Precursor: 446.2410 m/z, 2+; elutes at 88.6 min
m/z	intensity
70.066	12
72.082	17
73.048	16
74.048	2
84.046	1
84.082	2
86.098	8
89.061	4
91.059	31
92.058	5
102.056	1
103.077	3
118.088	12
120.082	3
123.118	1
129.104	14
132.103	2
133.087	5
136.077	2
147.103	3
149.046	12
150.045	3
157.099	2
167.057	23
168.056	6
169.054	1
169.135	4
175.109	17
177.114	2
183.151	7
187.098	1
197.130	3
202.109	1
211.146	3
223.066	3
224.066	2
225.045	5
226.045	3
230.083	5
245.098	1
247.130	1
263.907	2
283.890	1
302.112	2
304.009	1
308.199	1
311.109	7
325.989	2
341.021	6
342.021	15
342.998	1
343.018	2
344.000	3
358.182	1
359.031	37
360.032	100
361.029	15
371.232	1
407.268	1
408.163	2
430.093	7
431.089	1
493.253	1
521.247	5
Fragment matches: y1 (118.09); y2 (175.11); y4 (371.23); b2 (311.11); b3 (408.16); b4 (521.25); y2-H2O (157.10); a4 (493.25); immonium P (70.07); immonium V (72.08); immonium L/I (86.10); immonium Y (136.08)
Candidate: YM[Oxidation]PIPVGV
Match probability: 99%
PTMs: oxidation on M2 | Calculated monoisotopic mass: 890.4572 Da | Intensity explained: 18% | Bonds covered: 5 of 7 | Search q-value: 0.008 | Protein match: 3-hydroxy-3-methylglutaryl-coenzyme A reductase (HMGCR, P04035) | Residues: 533-540 | Protein's organism: Homo sapiens | Neutral mass: 890.467 Da | Order not fixed by the main ion series: Y1-M2, P5-V6

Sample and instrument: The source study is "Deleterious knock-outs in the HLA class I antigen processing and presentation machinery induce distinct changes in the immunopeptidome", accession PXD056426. Sample origin: Homo sapiens. Experimental condition: strain: HAP1; material: cultured cells; extract: HLA class I immunopeptides (W6/32 immunoprecipitation). Measurement was carried out with no protease digestion. Acquisition: HCD on Q Exactive HF.